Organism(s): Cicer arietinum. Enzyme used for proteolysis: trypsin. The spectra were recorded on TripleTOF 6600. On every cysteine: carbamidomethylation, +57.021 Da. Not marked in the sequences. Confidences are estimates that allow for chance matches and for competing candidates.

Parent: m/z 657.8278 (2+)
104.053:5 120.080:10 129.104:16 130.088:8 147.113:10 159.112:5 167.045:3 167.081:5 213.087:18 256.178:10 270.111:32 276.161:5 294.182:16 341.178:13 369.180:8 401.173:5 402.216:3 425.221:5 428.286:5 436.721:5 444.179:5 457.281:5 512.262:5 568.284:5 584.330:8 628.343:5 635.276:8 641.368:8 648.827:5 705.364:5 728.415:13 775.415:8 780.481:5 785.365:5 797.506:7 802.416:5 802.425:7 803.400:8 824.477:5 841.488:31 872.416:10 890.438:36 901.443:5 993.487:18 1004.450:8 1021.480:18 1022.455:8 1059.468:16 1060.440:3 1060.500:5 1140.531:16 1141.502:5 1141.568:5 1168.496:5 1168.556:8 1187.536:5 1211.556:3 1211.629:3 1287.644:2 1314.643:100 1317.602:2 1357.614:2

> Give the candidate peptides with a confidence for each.
  VRPSSEFSMFK (0.98)

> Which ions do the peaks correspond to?
imm(M) (104.05) | imm(F) (120.08) | y1-H2O (129.10) | y1-NH3 (130.09) | y1 (147.11) | b2 (256.18) | y2 (294.18) | y3 (425.22) | b8-H2O²⁺ (436.72) | y4 (512.26) | parent-H2O²⁺ (648.83) | a7 (775.42) | b7 (803.40) | b8-H2O (872.42) | b8 (890.44) | a9 (993.49) | b9-NH3 (1004.45) | b9 (1021.48) | y9 (1059.47) | b10 (1168.56)

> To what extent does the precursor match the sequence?
Calc. m/z 657.8292, error -2.1 ppm.

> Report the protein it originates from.
Pectinesterase (LOC101510950, A0A1S3EB87), residues 378 to 388.

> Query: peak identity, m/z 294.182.
m/z 294.182 is due to y2, that is, the last 2 residues (FK), charge 1+.